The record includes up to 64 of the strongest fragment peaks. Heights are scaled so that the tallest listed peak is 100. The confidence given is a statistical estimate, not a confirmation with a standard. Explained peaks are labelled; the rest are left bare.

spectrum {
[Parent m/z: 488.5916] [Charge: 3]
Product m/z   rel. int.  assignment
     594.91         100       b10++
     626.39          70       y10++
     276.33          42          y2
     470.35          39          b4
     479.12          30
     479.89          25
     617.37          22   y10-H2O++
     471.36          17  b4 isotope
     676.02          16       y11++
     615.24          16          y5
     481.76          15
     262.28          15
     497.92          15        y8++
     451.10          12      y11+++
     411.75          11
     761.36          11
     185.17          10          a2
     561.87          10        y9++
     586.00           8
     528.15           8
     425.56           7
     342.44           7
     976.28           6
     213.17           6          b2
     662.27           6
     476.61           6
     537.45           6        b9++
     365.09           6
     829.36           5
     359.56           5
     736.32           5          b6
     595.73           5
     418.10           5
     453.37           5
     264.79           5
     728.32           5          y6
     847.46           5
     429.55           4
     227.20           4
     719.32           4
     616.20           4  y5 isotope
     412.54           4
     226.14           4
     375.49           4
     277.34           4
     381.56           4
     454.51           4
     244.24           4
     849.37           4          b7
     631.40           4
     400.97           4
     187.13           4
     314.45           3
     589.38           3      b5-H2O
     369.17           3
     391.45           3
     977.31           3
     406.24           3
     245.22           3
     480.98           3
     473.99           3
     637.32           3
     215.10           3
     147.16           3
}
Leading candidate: LVEKHEISHDTR
Confidence: 0.99
Mods: none
Theoretical neutral mass: 1462.7528 Da
Mass error: +0.1 ppm
Matched intensity: 59%
Bonds covered: 8 of 11
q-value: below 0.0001
Order taken from the database: H5-E6, S8-H9, T11-R12

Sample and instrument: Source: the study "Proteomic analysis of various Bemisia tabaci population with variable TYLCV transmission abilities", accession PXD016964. Origin (species): Bemisia tabaci. For digestion, trypsin was used. Spectra were acquired on LTQ Orbitrap Velos. Fragment tolerance: 0.5 m/z.